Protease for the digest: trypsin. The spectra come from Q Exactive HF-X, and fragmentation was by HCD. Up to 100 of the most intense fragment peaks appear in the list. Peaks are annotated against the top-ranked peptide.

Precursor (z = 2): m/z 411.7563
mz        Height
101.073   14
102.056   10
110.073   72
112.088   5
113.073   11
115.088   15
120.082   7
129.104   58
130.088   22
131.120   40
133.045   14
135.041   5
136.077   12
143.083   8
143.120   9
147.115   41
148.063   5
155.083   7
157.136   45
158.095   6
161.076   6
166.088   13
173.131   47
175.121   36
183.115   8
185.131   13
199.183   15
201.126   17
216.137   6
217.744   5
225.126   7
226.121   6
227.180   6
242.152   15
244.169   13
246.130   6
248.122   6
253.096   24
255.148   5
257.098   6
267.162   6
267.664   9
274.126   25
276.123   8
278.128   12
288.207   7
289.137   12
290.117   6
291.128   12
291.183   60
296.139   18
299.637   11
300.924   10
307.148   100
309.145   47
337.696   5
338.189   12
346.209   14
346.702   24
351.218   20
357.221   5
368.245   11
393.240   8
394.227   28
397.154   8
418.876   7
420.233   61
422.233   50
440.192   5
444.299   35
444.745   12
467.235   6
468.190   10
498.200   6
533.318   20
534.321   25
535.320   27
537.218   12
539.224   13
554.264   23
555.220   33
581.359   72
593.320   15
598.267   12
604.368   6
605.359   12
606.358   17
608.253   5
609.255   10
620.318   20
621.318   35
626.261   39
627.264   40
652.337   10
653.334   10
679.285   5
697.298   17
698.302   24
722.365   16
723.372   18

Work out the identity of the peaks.
175.12 (y1) | 288.21 (y2) | 444.30 (y4) | 581.36 (y5) | 291.18 (y5^2+) | 242.15 (b2) | 158.10 (y1-17) | 346.70 (y6-17^2+) | 225.13 (b2-17) | 351.22 (a3) | 101.07 (imm Q) | 110.07 (imm H) | 112.09 (imm R-17)

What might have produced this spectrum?
LQHGVIR
How sure: 85%
Next best: other, 15%

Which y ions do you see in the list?
y1, y2, y4 and y5.

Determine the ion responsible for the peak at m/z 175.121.
m/z 175.121 is assigned as y1, that is, the last residue (R), charge 1+.

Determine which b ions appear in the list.
b2.